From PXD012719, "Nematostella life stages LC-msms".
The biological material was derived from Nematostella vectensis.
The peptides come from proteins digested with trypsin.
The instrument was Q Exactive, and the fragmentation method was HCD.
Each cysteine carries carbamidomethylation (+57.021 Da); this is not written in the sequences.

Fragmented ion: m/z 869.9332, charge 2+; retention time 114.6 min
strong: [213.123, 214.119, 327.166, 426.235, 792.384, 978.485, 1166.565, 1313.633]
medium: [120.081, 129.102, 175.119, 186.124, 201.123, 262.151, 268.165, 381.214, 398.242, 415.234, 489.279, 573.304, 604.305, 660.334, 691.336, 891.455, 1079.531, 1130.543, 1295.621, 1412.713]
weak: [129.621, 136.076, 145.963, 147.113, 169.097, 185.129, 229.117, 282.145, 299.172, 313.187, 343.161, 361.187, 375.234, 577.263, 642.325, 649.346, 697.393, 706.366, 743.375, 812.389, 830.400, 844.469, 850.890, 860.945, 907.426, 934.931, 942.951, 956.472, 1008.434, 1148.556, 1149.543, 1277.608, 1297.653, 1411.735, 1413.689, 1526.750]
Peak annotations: 327.166 b3; 426.235 b4; 1313.633 y12; 214.119 int VN; 792.384 y7; 1166.565 y11; 213.123 b2; 978.485 y9; 1079.531 y10; 489.279 y4; 573.304 b5; 691.336 y6; 891.455 y8; 398.242 a4; 120.081 imm(F); 186.124 int VN-CO; 175.119 y1; 262.151 y2; 604.305 y5; 1412.713 y13; 660.334 b6; 201.123 int VT; 1295.621 y12-H2O; 313.187 int VNV; 299.172 a3; 1148.556 y11-H2O; 743.375 b7-H2O; 375.234 y3; 830.400 b8-H2O; 361.187 int NVF; 642.325 b6-H2O; 1149.543 y11-NH3; 343.161 int DNL; 185.129 a2; 1526.750 y14
Hits:
1. (+42.01)-AVNVFSTSVTSDNLSR, 0.99
Mods: acetylation on the N-terminus; Mass error: -0.9 ppm; Share of listed intensity explained: 87%; Cleavages seen: 14 of 15; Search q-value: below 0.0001; Taxon: Nematostella vectensis